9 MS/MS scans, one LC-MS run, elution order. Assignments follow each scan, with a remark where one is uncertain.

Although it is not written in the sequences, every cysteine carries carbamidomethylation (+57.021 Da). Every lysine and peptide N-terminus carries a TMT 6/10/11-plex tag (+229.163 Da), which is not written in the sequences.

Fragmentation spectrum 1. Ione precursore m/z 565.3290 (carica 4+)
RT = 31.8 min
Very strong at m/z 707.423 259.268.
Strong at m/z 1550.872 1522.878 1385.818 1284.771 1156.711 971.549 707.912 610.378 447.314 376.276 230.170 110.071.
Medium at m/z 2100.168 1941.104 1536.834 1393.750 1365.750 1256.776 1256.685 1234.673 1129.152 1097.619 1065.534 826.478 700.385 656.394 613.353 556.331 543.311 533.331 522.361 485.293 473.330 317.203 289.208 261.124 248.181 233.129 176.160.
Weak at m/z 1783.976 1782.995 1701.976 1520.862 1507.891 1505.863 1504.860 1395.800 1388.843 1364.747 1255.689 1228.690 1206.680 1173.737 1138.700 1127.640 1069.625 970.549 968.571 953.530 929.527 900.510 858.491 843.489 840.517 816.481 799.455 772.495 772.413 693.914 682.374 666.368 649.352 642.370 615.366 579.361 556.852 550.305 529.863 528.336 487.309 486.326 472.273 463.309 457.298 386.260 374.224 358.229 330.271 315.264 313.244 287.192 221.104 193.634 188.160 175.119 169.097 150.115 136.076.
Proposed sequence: SPAAGSVKQEHPYAK picked at isotope +1 (prob. 99%)
Molecular formula: C93[13C]12H168N23[15N]3O28; Calculated monoisotopic mass: 2256.2835 Da; Explained intensity: 45%; Cleavages seen: 12 of 14; From protein: SpoIVD-associated factor A (safA, O32062); Location: 63-77; Taxon: Bacillus subtilis
Interpreted peaks:
376.276,y1
447.314,y2
610.378,y3
1701.976,y11
1941.104,y14
317.203,b1
485.293,b3
556.331,b4
613.353,b5
700.385,b6
799.455,b7
1156.711,b8
1284.771,b9
1550.872,b11
682.374,b6-H2O
1138.700,b8-H2O
1395.800,b10-H2O
289.208,a1
386.260,a2
457.298,a3
528.336,a4
1256.776,a9
1522.878,a11
1129.152,precursor^2
169.097,int(PA)
233.129,int(PY-CO)
261.124,int(PY)
486.326,int(KQ)
615.366,int(KQE)
110.071,H immonium
136.076,Y immonium
230.170,cleaved tag

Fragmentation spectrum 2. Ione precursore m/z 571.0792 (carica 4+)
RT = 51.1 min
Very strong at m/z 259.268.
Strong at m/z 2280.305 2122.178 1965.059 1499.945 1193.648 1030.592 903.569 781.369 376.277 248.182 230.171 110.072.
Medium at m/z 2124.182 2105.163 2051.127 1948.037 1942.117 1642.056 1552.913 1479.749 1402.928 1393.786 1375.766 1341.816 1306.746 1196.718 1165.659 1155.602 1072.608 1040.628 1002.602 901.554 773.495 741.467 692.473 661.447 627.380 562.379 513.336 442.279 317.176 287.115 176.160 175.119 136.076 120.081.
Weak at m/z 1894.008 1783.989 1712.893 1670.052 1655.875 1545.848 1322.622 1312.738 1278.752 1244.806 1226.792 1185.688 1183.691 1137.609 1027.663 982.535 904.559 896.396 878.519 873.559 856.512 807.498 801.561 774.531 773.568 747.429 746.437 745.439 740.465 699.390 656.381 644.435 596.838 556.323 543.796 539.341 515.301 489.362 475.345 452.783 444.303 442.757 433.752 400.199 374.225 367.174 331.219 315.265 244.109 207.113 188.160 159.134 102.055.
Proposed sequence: TLKPEKDGLFCER picked at isotope +1 (prob. 85%)
Molecular formula: C93[13C]12H173N22[15N]3O28S; Calculated monoisotopic mass: 2279.2916 Da; Explained intensity: 24%; Cleavages seen: 8 of 12; From protein: DNA-directed RNA polymerase subunit beta' (rpoC, P37871); Location: 38-50; Taxon: Bacillus subtilis
Interpreted peaks:
175.119,y1
781.369,y6
896.396,y7
1479.749,y10
331.219,b1
444.303,b2
801.561,b3
1027.663,b5
1499.945,b7
1670.052,b9
741.467,b7-H2O^2
773.568,a3
1642.056,a9
2280.305,precursor
102.055,E immonium
120.081,F immonium
230.171,cleaved tag

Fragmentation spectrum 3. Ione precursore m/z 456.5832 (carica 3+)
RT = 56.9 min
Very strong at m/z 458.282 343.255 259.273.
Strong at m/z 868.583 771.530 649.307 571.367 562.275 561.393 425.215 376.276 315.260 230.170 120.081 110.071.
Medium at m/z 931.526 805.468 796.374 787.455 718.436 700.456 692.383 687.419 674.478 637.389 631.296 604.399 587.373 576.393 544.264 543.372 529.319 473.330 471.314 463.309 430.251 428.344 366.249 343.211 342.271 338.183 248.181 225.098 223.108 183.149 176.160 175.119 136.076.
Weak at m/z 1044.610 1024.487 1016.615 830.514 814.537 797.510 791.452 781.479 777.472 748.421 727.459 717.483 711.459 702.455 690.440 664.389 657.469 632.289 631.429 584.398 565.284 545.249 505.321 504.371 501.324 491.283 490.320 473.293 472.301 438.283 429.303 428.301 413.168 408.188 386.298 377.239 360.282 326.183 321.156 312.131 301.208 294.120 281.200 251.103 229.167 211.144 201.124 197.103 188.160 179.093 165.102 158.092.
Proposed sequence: IDIFSHSYR picked at isotope +1 (prob. 99%)
Molecular formula: C60[13C]4H96N15[15N]O17; Calculated monoisotopic mass: 1365.7244 Da; Explained intensity: 57%; Cleavages seen: 8 of 8; From protein: Uncharacterized glycosyltransferase YkoN (ykoN, C0SPB9); Location: 37-45; Taxon: Bacillus subtilis
Interpreted peaks:
175.119,y1
338.183,y2
425.215,y3
562.275,y4
649.307,y5
796.374,y6
1024.487,y8
343.255,b1
458.282,b2
571.367,b3
718.436,b4
805.468,b5
158.092,y1-NH3
321.156,y2-NH3
408.188,y3-NH3
544.264,y4-H2O
545.249,y4-NH3
631.296,y5-H2O
787.455,b5-H2O
315.260,a1
543.372,a3
690.440,a4
777.472,a5
197.103,int(SH-CO)
223.108,int(SY-CO)
225.098,int(SH)
251.103,int(SY)
294.120,int(SHS-H2O)
312.131,int(SHS)
110.071,H immonium
120.081,F immonium
136.076,Y immonium
230.170,cleaved tag

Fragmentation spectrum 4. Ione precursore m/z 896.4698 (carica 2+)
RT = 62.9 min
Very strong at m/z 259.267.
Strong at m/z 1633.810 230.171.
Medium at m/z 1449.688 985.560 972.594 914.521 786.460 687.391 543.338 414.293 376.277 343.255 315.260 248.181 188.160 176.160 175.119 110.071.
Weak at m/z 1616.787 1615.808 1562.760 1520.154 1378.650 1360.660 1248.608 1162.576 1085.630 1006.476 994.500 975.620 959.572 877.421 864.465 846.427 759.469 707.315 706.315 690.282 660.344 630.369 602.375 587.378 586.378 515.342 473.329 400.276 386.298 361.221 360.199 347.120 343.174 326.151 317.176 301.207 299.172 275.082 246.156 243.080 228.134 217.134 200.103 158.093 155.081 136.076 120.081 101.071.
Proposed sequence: LAESGVQAVWCNAR picked at isotope +2 (prob. 99%)
Molecular formula: C74[13C]4H125N22[15N]O23S; Calculated monoisotopic mass: 1788.9144 Da; Explained intensity: 37%; Cleavages seen: 12 of 13; From protein: Uncharacterized N-acetyltransferase YitI (yitI, O06744); Location: 98-111; Taxon: Bacillus subtilis
Interpreted peaks:
175.119,y1
246.156,y2
360.199,y3
706.315,y5
343.255,b1
414.293,b2
543.338,b3
630.369,b4
687.391,b5
786.460,b6
914.521,b7
985.560,b8
1615.808,b13
158.093,y1-NH3
343.174,y3-NH3
315.260,a1
386.298,a2
515.342,a3
602.375,a4
299.172,int(VQA)
101.071,Q immonium
230.171,cleaved tag
707.315,y5 isotope

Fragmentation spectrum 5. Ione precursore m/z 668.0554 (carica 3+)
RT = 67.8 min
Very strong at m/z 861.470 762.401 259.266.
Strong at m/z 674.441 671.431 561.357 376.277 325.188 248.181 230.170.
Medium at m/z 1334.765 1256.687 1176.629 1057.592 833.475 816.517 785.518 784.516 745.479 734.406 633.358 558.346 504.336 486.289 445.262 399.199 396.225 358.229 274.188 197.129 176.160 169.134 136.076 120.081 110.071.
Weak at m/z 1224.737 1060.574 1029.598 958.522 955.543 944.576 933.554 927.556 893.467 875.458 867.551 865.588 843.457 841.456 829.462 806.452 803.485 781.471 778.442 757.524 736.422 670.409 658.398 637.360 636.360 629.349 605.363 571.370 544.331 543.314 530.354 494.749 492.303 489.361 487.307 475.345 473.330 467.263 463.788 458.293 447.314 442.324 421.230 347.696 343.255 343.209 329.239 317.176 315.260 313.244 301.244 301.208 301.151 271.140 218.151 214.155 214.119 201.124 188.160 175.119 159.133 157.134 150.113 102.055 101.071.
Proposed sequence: QQFEVPVQAAIGQK picked at isotope +1 (prob. 99%)
Molecular formula: C85[13C]8H151N21[15N]2O25; Calculated monoisotopic mass: 2000.1461 Da; Explained intensity: 58%; Cleavages seen: 13 of 13; From protein: Elongation factor 4 (lepA, P37949); Location: 533-546; Taxon: Bacillus subtilis
Interpreted peaks:
376.277,y1
504.336,y2
561.357,y3
674.441,y4
745.479,y5
816.517,y6
944.576,y7
358.229,b1
486.289,b2
633.358,b3
762.401,b4
861.470,b5
958.522,b6
1057.592,b7
1256.687,b9
487.307,y2-NH3
544.331,y3-NH3
927.556,y7-NH3
843.457,b5-H2O
458.293,a2
605.363,a3
734.406,a4
833.475,a5
1029.598,a7
169.134,int(VP-CO)
197.129,int(VP)
271.140,int(QAA)
325.188,int(PVQ)
396.225,int(PVQA)
467.263,int(PVQAA)
101.071,Q immonium
102.055,E immonium
120.081,F immonium
230.170,cleaved tag

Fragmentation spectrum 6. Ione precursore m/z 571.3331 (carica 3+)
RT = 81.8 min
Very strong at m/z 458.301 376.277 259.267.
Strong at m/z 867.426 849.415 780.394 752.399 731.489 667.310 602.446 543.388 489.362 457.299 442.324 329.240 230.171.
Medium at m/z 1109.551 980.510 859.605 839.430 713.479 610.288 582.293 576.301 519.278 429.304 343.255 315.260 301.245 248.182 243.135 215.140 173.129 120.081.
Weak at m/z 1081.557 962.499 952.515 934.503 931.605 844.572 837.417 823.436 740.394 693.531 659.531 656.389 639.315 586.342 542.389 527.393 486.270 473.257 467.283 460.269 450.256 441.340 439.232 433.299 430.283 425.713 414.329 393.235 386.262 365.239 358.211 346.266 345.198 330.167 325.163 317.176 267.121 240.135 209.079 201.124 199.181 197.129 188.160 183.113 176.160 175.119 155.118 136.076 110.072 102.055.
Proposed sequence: YGCGLSIELLK picked at isotope +1 (prob. 99%)
Molecular formula: C72[13C]8H133N15[15N]2O21S; Calculated monoisotopic mass: 1709.9792 Da; Explained intensity: 58%; Cleavages seen: 10 of 10; From protein: Putative aminopeptidase YtoP (ytoP, O34924); Location: 183-193; Taxon: Bacillus subtilis
Interpreted peaks:
376.277,y1
489.362,y2
602.446,y3
731.489,y4
844.572,y5
931.605,y6
393.235,b1
450.256,b2
610.288,b3
667.310,b4
780.394,b5
867.426,b6
980.510,b7
1109.551,b8
713.479,y4-H2O
457.299,y6-H2O^2
849.415,b6-H2O
962.499,b7-H2O
365.239,a1
582.293,a3
639.315,a4
752.399,a5
839.430,a6
952.515,a7
1081.557,a8
173.129,int(LS-CO)
183.113,int(LS-H2O)
201.124,int(LS)
215.140,int(IE-CO)
243.135,int(IE)
330.167,int(SIE)
102.055,E immonium
136.076,Y immonium
230.171,cleaved tag

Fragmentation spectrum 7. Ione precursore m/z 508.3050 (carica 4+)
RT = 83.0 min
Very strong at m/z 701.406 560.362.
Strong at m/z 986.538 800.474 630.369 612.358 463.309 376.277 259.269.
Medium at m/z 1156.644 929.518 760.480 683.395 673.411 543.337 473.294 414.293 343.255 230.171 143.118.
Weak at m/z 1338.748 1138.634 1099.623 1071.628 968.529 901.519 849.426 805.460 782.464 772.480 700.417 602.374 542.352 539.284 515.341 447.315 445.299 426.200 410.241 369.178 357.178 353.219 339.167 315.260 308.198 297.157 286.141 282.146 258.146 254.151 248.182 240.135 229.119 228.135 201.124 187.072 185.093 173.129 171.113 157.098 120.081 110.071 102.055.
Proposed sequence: IAESAVEGIGLSIPSK picked at isotope +1 (prob. 99%)
Molecular formula: C85[13C]8H159N19[15N]2O28; Calculated monoisotopic mass: 2028.1873 Da; Explained intensity: 90%; Cleavages seen: 14 of 15; From protein: Uncharacterized serine protease YyxA (yyxA, P39668); Location: 262-277; Taxon: Bacillus subtilis
Interpreted peaks:
376.277,y1
463.309,y2
560.362,y3
760.480,y5
700.417,y12^2
343.255,b1
414.293,b2
543.337,b3
630.369,b4
701.406,b5
800.474,b6
929.518,b7
986.538,b8
1099.623,b9
1156.644,b10
445.299,y2-H2O
542.352,y3-H2O
612.358,b4-H2O
683.395,b5-H2O
782.464,b6-H2O
968.529,b8-H2O
1138.634,b10-H2O
1338.748,b12-H2O
315.260,a1
515.341,a3
602.374,a4
673.411,a5
772.480,a6
901.519,a7
1071.628,a9
143.118,int(AV-CO)
157.098,int(PS-CO)
171.113,int(AV)
173.129,int(LS-CO)
185.093,int(PS)
187.072,int(EG)
201.124,int(LS)
228.135,int(GIG)
229.119,int(VE)
240.135,int(SAV-H2O)
258.146,int(SAV)
286.141,int(VEG)
357.178,int(AVEG)
102.055,E immonium
230.171,cleaved tag

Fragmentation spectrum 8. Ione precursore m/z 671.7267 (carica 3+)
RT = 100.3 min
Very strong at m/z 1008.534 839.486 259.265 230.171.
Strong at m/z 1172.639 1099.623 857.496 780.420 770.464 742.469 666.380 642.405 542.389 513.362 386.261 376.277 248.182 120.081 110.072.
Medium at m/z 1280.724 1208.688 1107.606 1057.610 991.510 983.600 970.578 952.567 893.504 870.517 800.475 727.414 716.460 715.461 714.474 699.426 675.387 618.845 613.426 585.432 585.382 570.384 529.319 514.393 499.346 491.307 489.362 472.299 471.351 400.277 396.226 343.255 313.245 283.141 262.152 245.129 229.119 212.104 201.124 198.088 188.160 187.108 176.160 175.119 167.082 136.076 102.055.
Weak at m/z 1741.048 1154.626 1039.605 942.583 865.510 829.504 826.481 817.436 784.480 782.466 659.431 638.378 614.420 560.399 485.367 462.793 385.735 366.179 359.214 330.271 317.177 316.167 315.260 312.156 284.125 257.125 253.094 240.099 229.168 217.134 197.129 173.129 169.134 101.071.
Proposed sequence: unidentified

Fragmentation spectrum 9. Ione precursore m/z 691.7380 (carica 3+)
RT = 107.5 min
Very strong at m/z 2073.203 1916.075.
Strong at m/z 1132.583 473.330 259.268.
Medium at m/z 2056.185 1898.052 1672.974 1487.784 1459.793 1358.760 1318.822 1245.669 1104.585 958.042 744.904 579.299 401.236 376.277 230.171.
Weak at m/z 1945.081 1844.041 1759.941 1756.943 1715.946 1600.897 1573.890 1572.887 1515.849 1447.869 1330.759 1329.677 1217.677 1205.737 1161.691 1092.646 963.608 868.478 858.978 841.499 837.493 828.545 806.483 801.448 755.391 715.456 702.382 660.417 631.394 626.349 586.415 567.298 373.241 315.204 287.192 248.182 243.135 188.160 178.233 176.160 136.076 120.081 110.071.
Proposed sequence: GNPQELIELLELPK with a sodium ion in place of a proton (+21.982 Da) (unlocalised) (prob. 90%)
From protein: FMN reductase [NAD(P)H] (nfrA2, P94424); Location: 140-153; Taxon: Bacillus subtilis
Interpreted peaks:
376.277,y1
473.330,y2
586.415,y3
715.456,y4
828.545,y5
1092.646,y7
1205.737,y8
1318.822,y9
1447.869,y10
1672.974,y12
287.192,b1
401.236,b2
626.349,b4
755.391,b5
868.478,b6
1132.583,b8
1245.669,b9
1358.760,b10
1487.784,b11
373.241,a2
1104.585,a8
1217.677,a9
1330.759,a10
1459.793,a11
2073.203,precursor
230.171,cleaved tag

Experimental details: The sample was sourced from Bacillus subtilis PY79. The sample: strain: PY79; material: mature spores; extract: high pH reversed-phase peptide fraction; fraction: 5. Protein digestion was performed with trypsin. MS/MS acquired on Orbitrap Fusion.